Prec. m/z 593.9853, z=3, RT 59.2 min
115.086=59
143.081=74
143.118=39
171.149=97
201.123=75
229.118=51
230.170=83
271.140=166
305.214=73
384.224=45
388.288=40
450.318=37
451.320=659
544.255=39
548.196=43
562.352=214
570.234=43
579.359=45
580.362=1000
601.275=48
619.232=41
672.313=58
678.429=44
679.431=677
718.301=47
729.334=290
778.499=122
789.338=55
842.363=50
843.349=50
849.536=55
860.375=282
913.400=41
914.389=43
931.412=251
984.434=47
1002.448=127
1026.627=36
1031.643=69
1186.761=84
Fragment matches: 115.086 a2, 143.081 b2, 201.123 int VE-28, 229.118 int VE, 271.140 b3, 305.214 whole tag, 384.224 b4, 451.320 y1, 544.255 b5, 562.352 y2-18, 580.362 y2, 601.275 b6, 672.313 b7, 679.431 y3, 729.334 b8, 778.499 y4, 842.363 b9-18, 843.349 b9-17, 849.536 y5, 860.375 b9, 913.400 b10-18, 914.389 b10-17, 931.412 b10, 984.434 b11-18, 1002.448 b11
Proposed sequence: AAQLC(+57.02)GAGMAAVVEK(+304.21)
Estimated confidence: almost certain
Elemental formula: C69[13C]7H131N19[15N]2O23S2
Calculated mass: 1778.9344 Da
Error: -0.2 ppm
Explained intensity: 85%
Bond coverage: 13 of 14
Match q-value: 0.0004
Protein match: Hexokinase-1 (Hk1, P05708)
Organism: Rattus norvegicus
Measured neutral mass: 1778.934 Da
Residues whose order the peaks leave open: none

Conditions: The origin of the sample is Rattus norvegicus. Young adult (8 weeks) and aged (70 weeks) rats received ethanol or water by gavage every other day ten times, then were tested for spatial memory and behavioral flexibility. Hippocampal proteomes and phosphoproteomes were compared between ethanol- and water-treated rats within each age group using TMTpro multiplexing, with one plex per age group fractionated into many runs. Conditions of this sample: material: hippocampus; time: young adult (8 weeks old at start); tmt mix: ethanol gavage and water gavage rats; fraction: 20. Proteins were cut into peptides with trypsin. The measurements were made on Q Exactive HF.